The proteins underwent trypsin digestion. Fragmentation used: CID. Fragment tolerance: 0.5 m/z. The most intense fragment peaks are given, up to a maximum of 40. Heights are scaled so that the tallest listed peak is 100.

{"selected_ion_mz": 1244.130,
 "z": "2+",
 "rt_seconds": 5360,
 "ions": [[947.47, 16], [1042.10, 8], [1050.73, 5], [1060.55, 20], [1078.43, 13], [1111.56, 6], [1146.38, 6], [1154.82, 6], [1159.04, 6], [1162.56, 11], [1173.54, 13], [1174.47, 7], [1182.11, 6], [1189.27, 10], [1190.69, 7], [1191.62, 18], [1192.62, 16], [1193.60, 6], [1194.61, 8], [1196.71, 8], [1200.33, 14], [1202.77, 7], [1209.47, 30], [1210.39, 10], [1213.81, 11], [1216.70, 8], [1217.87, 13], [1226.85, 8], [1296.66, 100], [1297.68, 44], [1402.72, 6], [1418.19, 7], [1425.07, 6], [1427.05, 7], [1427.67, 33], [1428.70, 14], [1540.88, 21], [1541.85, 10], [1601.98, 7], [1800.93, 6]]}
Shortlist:
1) LSDIEEFILMPNVANLQNVGDR | 0.60
Neutral mass: 2486.245 Da
Assignments: {"947.47": "b8", "1060.55": "b9", "1173.54": "b10-H2O", "1174.47": "b10-H2O iso1", "1191.62": "b10", "1192.62": "b10 iso1", "1296.66": "y12", "1297.68": "y12 iso1", "1402.72": "b12", "1427.67": "y13", "1428.70": "y13 iso1", "1540.88": "y14", "1541.85": "y14 iso1", "1800.93": "y16"}